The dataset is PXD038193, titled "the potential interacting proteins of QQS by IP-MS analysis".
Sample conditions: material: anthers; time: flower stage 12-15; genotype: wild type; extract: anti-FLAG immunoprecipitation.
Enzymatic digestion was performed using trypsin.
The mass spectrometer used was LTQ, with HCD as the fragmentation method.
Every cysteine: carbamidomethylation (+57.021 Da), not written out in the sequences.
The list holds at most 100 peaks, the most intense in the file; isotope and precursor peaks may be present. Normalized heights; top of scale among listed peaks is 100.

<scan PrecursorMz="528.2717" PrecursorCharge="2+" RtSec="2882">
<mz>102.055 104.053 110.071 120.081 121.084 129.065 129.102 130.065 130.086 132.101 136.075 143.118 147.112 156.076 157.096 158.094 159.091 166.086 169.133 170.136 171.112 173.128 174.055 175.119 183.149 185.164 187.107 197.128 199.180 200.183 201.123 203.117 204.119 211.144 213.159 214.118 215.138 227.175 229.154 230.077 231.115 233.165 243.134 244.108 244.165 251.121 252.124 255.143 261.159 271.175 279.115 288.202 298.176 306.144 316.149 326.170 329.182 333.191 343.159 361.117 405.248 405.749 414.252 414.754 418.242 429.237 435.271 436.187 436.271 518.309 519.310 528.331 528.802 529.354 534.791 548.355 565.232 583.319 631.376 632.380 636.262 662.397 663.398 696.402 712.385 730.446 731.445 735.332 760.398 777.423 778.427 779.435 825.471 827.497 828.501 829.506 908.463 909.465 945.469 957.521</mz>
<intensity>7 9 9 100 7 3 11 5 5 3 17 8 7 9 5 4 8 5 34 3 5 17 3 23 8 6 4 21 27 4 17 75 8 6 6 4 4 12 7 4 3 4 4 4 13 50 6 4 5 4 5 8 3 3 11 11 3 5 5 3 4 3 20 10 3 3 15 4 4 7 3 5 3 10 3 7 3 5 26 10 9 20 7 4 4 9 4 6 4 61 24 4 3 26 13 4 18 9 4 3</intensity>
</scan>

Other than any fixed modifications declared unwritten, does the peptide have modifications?
No, nothing to report.

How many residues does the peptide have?
8 residues.

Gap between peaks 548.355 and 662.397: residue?
A difference of 114.042 is observed; it matches asparagine (N), residue mass 114.043.

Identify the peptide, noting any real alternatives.
FMDNLFLR, almost certain, 99%

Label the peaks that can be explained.
immonium F 120.08 | y6 777.42 | a2 251.12 | y6 13C 778.43 | y1 175.12 | y5 662.40 | y7 908.46 | y3 435.27 | immonium M 104.05 | y7 13C 909.47 | y2 288.20 | immonium F 13C 121.08 | y4 548.36 | y5 13C 663.40 | a2 13C 252.12 | b2 279.12 | internal DNL 343.16 | y6 13C2 779.44 | y6-NH3 760.40 | y3 13C 436.27 | y1-NH3 158.09 | y2-NH3 271.18 | y3-NH3 418.24 | internal MDN 361.12

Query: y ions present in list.
y1, y2, y3, y4, y5, y6 and y7.

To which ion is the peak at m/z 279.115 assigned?
m/z 279.115 corresponds to b2, i.e. the first 2 residues (FM), charge 1+.

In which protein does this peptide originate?
Brefeldin A-inhibited guanine nucleotide-exchange protein 5 (BIG5, F4IXW2), residues 1489 to 1496 (not unique: other genes encoding it, 4).

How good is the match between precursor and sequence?
Taking 528.2708 as the calculated m/z, the error equals +1.8 ppm.